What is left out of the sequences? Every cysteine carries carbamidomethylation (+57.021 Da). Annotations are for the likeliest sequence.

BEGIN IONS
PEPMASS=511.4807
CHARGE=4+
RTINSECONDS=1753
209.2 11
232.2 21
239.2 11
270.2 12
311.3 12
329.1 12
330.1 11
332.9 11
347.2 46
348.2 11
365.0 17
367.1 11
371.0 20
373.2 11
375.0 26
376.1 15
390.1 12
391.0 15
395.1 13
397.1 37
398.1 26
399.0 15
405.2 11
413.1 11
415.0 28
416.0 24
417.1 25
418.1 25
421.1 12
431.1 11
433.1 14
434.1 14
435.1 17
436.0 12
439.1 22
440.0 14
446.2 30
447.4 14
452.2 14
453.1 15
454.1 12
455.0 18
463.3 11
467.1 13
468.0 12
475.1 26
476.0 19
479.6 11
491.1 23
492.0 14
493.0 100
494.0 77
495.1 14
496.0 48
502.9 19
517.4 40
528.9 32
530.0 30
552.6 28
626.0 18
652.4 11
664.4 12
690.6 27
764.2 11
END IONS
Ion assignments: y2 +GR at 232.2 | y3 +D at 347.2 | y4 +V at 446.2 | y5 +A at 517.4 | y6 +M(ox) at 664.4 | b2 +HA at 209.2 | b5 +GVS at 452.2 | b7 +AE at 652.4 | b11²⁺ at 552.6 | b12²⁺ +M(ox) at 626.0 | b13²⁺ +E at 690.6
Ranking: {"HAGVSAELHSNM(ox)EM(ox)AVDGR": "98%"}
Modifications: oxidation on M12 and oxidation on M14 | Chemical formula: C81H131N27O31S2 | Mass error: -0.4 ppm | Bonds covered: 10 of 18 | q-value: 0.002 | Order not shown by the fragments: H1-A2, G3-S5, A6-E7, L8-N11, G18-R19

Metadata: Conditions of this sample: material: plasma extracellular vesicles. Protease: trypsin. Acquired on Orbitrap Fusion Lumos with HCD. MS2 resolution: low (0.5 m/z tolerance).